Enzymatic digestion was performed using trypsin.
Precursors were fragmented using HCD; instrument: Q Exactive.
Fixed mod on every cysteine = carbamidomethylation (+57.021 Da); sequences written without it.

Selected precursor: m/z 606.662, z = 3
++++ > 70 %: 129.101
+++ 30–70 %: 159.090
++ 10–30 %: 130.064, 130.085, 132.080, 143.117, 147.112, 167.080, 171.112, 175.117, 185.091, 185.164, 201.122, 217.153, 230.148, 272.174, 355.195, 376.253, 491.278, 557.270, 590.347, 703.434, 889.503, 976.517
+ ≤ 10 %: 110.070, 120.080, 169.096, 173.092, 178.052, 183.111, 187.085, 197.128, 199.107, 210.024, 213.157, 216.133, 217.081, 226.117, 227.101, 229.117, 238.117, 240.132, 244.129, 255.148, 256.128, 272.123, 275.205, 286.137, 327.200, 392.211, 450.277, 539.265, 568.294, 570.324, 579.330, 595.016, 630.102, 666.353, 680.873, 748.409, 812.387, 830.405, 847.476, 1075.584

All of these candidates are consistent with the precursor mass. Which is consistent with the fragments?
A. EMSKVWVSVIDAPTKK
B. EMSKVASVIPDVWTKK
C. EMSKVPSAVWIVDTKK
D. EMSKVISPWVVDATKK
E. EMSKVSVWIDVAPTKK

Best fit: C
Matched b and y ion counts: 3 for A, 3 for B, 8 for C, 3 for D and 3 for E.

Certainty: 99%
Ions assigned: 129.101 is y1-H2O, 159.090 is W immonium, 703.434 is y6, 590.347 is y5, 889.503 is y7, 376.253 is y3, 147.112 is y1, 557.270 is b5-H2O, 491.278 is y4, 355.195 is VPSA internal, 130.085 is y1-NH3, 830.405 is b8, 238.117 is PSA-H2O internal, 812.387 is b8-H2O, 256.128 is PSA internal, 275.205 is y2